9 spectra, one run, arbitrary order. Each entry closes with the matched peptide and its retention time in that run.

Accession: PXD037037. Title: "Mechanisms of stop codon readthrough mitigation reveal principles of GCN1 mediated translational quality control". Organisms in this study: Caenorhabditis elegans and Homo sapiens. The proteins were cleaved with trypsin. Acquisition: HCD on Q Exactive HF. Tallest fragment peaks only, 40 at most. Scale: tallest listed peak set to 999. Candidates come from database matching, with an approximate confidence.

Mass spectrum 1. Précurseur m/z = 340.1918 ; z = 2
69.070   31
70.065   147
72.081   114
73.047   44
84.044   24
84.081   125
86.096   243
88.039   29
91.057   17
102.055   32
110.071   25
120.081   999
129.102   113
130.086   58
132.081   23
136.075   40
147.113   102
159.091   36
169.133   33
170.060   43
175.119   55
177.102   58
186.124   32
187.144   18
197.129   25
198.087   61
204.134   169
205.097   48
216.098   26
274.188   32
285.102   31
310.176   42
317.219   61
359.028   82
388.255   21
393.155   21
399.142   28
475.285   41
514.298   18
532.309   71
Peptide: FGSALGK
Reliability: secure
Fragment ions: imm. K-NH3 = 84.081; imm. L/I = 86.096; imm. F = 120.081; y1-H2O+ = 129.102; y1-NH3+ = 130.086; y1+ = 147.113; a2+ = 177.102; y2-H2O+ = 186.124; internal GSA-H2O = 198.087; y2+ = 204.134; b2+ = 205.097; internal GSA = 216.098; y3+ = 317.219; y4+ = 388.255; y5+ = 475.285; y6-H2O+ = 514.298; y6+ = 532.309
Eluted at 23.5 min

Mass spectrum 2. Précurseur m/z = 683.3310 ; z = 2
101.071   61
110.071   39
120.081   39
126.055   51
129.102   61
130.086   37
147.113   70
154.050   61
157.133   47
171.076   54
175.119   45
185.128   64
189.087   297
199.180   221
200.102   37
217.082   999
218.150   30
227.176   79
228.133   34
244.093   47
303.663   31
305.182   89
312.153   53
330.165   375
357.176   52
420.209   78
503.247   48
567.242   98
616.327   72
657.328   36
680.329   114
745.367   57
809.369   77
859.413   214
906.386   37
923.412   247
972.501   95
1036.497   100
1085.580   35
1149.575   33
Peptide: SELLNELM(+15.99)DSAK
Reliability: secure
Fragment ions: y1-H2O+ = 129.102; y1-NH3+ = 130.086; y1+ = 147.113; a2+ = 189.087; internal LL-CO = 199.180; b2+ = 217.082; y2+ = 218.150; internal LL = 227.176; internal LN = 228.133; internal NE = 244.093; y3+ = 305.182; b3-H2O+ = 312.153; b3+ = 330.165; internal LNE = 357.176; y4+ = 420.209; y5-CH4SO+ = 503.247; y5+ = 567.242; y6-CH4SO+ = 616.327; y6+ = 680.329; y7-CH4SO+ = 745.367; y7+ = 809.369; y8-CH4SO+ = 859.413; y8-NH3+ = 906.386; y8+ = 923.412; y9-CH4SO+ = 972.501; y9+ = 1036.497; y10-CH4SO+ = 1085.580; y10+ = 1149.575
Eluted at 67.1 min

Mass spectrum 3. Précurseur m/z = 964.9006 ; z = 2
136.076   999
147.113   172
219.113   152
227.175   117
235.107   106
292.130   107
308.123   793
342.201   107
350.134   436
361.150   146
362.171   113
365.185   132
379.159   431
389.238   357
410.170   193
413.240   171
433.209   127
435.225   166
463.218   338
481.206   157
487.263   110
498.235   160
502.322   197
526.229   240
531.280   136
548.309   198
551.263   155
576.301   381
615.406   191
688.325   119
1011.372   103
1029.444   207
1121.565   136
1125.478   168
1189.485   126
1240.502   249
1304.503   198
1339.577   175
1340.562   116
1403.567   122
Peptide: SGYAFVDC(+57.02)PDEHWAM(+15.99)K
Reliability: secure
Fragment ions: imm. Y = 136.076; y1+ = 147.113; internal AF = 219.113; internal YA = 235.107; internal GYA = 292.130; b3+ = 308.123; b4-H2O+ = 361.150; internal FVD = 362.171; y3+ = 365.185; b4+ = 379.159; internal AFVD = 433.209; y4-CH4SO+ = 487.263; a5+ = 498.235; b5+ = 526.229; y4+ = 551.263; y5+ = 688.325; y8+ = 1029.444; y9-CH4SO+ = 1125.478; y9+ = 1189.485; y10-CH4SO+ = 1240.502; y10+ = 1304.503; y11-CH4SO+ = 1339.577; y11+ = 1403.567
Eluted at 61.8 min

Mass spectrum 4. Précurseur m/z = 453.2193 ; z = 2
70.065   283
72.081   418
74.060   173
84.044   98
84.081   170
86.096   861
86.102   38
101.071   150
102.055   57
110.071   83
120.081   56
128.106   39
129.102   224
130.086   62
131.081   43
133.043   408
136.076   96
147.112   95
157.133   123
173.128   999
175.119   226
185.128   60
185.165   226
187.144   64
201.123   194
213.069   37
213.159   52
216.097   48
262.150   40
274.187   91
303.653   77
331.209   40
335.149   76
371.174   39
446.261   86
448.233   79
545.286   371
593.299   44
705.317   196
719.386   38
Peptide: TVC(+57.02)PLC(+57.02)R
Reliability: secure
Fragment ions: imm. P = 70.065; imm. V = 72.081; a1+ = 74.060; imm. L/I = 86.096; imm. C(cam) = 133.043; a2+ = 173.128; y1+ = 175.119; b2+ = 201.123; y2+ = 335.149; internal C(+57.02)PL = 371.174; y3+ = 448.233; y4+ = 545.286; y5+ = 705.317
Eluted at 27.3 min

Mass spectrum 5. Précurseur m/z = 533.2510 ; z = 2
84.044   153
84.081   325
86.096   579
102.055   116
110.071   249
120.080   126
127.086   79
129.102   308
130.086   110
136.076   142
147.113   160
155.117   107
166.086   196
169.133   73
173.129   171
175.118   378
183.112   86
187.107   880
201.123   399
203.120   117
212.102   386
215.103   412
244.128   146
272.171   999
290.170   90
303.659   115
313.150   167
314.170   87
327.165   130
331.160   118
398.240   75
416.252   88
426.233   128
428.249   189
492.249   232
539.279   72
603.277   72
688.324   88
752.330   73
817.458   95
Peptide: DVVMEPTM(+15.99)K
Reliability: secure
Fragment ions: imm. E-H2O = 84.044; imm. K-NH3 = 84.081; imm. E = 102.055; y1-H2O+ = 129.102; y1-NH3+ = 130.086; y1+ = 147.113; a2+ = 187.107; b2+ = 215.103; b3+ = 314.170; y4-CH4SO+ = 428.249; y4+ = 492.249; y5-H2O+ = 603.277; y6+ = 752.330
Eluted at 34.7 min

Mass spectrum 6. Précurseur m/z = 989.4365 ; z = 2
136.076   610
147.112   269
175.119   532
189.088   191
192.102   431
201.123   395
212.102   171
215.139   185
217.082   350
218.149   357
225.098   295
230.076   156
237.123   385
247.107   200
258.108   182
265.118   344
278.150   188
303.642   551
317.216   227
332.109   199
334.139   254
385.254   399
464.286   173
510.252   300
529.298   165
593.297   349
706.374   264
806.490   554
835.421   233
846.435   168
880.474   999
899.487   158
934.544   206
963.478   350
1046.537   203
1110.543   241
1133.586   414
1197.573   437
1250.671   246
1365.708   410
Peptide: YTSEDNASFQEIM(+15.99)EVAK
Reliability: secure
Fragment ions: imm. Y = 136.076; y1+ = 147.112; y2-NH3+ = 201.123; y2+ = 218.149; a2+ = 237.123; b2-H2O+ = 247.107; b2+ = 265.118; y3+ = 317.216; internal SED = 332.109; b3-H2O+ = 334.139; y5-CH4SO+ = 529.298; y5+ = 593.297; y6+ = 706.374; y7+ = 835.421; y8+ = 963.478; y9+ = 1110.543; y10-CH4SO+ = 1133.586; y10+ = 1197.573
Eluted at 70.4 min

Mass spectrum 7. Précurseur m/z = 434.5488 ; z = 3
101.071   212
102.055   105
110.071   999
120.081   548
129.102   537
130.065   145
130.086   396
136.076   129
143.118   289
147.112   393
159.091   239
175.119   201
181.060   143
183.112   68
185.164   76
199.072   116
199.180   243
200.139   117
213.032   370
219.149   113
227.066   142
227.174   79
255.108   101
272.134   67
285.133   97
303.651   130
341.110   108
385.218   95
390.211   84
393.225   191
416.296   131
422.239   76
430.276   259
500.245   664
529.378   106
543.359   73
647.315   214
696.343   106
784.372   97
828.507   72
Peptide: DRLDFHQGWK
Reliability: secure
Fragment ions: imm. Q = 101.071; imm. H = 110.071; imm. F = 120.081; y1-H2O+ = 129.102; y1-NH3+ = 130.086; y1+ = 147.112; imm. W = 159.091; b2-NH3+ = 255.108; b2+ = 272.134; internal FH = 285.133; b3+ = 385.218; y3+ = 390.211; b4+ = 500.245; b5+ = 647.315; b6+ = 784.372
Eluted at 41.0 min

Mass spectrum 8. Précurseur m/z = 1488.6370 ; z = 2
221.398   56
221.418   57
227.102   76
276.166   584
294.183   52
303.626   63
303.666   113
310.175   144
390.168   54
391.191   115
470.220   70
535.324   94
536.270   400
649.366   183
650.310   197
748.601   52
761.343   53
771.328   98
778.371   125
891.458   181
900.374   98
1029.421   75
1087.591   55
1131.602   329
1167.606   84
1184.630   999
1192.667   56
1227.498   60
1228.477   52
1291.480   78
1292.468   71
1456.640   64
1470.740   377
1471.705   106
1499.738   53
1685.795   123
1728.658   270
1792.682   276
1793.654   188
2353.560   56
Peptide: KPEDWDEEM(+15.99)DGEWEPPVIQNPEYK
Reliability: probable
Fragment ions: internal PE = 227.102; internal PPV = 294.183; y2+ = 310.175; internal PEY = 390.168; b4+ = 470.220; internal PPVIQ = 535.324; y4+ = 536.270; internal PPVIQN = 649.366; y5+ = 650.310; y6-NH3+ = 761.343; b6+ = 771.328; y6+ = 778.371; y7+ = 891.458; b7+ = 900.374; b8+ = 1029.421; y9+ = 1087.591; y10-NH3+ = 1167.606; y10+ = 1184.630; b10+ = 1291.480; prec-CH4SO++ = 1456.640; y12+ = 1499.738; y14+ = 1685.795; b14-CH4SO+ = 1728.658; b14+ = 1792.682
Eluted at 82.3 min

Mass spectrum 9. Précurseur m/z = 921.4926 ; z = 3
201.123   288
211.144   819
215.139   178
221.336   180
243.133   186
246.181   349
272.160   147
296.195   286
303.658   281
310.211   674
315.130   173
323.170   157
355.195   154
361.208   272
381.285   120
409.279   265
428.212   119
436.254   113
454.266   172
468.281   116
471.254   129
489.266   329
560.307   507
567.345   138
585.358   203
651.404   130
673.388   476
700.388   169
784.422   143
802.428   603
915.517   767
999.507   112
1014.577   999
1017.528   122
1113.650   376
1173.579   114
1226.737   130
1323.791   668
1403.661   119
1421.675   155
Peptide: VTLSALDTSESSFTPLVVIELAQDVK
Reliability: secure
Fragment ions: b2+ = 201.123; internal PL = 211.144; internal TL = 215.139; internal IE = 243.133; y2+ = 246.181; internal LSA = 272.160; b3-H2O+ = 296.195; internal PLV = 310.211; internal AQD = 315.130; y3+ = 361.208; internal PLVV = 409.279; internal LAQD = 428.212; b5-H2O+ = 454.266; y4-H2O+ = 471.254; y4+ = 489.266; y5+ = 560.307; b6-H2O+ = 567.345; b6+ = 585.358; internal PLVVIE = 651.404; y6+ = 673.388; b7+ = 700.388; y7-H2O+ = 784.422; y7+ = 802.428; y8+ = 915.517; b10-H2O+ = 999.507; y9+ = 1014.577; y10+ = 1113.650; y11+ = 1226.737; y12+ = 1323.791; b14-H2O+ = 1421.675
Eluted at 132.9 min